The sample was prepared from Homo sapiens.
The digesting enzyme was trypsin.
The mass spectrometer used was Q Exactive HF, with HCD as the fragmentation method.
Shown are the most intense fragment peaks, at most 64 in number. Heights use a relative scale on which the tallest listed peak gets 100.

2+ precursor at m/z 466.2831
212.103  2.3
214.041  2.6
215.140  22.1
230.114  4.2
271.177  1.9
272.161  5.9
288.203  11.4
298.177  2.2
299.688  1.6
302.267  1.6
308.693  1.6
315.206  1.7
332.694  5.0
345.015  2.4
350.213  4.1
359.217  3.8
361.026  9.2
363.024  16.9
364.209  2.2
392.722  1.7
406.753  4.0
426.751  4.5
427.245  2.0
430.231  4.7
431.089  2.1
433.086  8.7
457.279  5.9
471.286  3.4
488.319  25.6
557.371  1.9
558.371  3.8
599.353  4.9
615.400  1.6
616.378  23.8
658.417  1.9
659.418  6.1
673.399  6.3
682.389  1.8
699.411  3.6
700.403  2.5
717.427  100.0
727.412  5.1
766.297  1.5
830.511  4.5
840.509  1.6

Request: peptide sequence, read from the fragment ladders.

For the precursor at m/z 466.2831 in charge state 2+, the neutral mass is 930.552 Da.

y ions: C-terminus first, starting mass water plus a proton (19.018):
y2 288.203: +269.185 = maybe L/I + R; order not shown
y ion 488.319: +200.116 = maybe L/I + S, or T + V; order not shown
y ion 616.378: +128.059 = Q
y ion 717.427: +101.049 = T
y ion 830.511: +113.084 = L/I
Intact peptide (MH+) less the final y ion: 101.05 = T

That gives TLTQ[gap 200.116][gap 269.185]; these steps do not settle the rest. Leu and Ile weigh the same, so both are written L.

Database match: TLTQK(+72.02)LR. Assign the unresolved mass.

K(+72.02) accounts for the 200.116 gap (calc. 200.116).
LR accounts for the 269.185 gap (calc. 269.185).
The peptide's calculated mass is 930.550 Da.

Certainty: very likely, 90%
Fragment matches: y5 717.43, y3 488.32, y4 616.38, b2 215.14, y2 288.20, precursor-18^2 457.28, y4-17 599.35, internal TQK(+72.02) 430.23, y6 830.51, internal TQ 230.11, y5-18^2 350.21, y6-18^2 406.75, y5^2 359.22, y5-18 699.41, y5-17 700.40, internal TQ-18 212.10, b3-18 298.18, y2-17 271.18, y4^2 308.69